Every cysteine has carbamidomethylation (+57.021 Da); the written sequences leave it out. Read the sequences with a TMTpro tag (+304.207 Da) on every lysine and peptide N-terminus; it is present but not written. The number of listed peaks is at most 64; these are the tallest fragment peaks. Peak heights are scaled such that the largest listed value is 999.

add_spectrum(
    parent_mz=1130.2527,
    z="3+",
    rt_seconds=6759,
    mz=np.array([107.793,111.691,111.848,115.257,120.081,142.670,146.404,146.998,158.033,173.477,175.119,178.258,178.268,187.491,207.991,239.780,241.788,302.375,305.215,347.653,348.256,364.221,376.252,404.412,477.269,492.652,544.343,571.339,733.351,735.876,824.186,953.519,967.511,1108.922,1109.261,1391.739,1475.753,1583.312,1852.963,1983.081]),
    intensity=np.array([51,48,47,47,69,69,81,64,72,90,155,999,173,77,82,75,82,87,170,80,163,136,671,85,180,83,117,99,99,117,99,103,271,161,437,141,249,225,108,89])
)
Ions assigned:
* 175.119 = y_1
* 571.339 = y_4
* 364.221 = y_5++
* 953.519 = y_7
* 477.269 = y_7++
* 735.876 = y_11++
* 376.252 = b_1
* 544.343 = b_3
* 1391.739 = b_12
* 348.256 = a_1
* 1108.922 = precursor-CH4SO+++
* 120.081 = imm. F
* 305.215 = intact tag
* 1109.261 = precursor-CH4SO+++ isotope
Rank 1: APALGGSFSGLEPM(ox)GLLWAMEPERPLWR [favoured, 70%] / APALGGSFSGLEPMGLLWAM(ox)EPERPLWR [outside chance, 20%]
Source protein: Acyl-coenzyme A thioesterase 2, mitochondrial (Acot2, Q9QYR9)
Position in protein: 106-133
Organism: Mus musculus
Neutral mass: 3387.736 Da

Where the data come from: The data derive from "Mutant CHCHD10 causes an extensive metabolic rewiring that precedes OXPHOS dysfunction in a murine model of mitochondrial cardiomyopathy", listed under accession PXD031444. The sample originates from Mus musculus. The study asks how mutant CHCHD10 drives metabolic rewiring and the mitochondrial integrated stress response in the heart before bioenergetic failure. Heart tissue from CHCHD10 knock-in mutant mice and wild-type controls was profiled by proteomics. Experimental condition: material: heart. Digestion of the proteins employed trypsin. Measured on Orbitrap Fusion Lumos (HCD).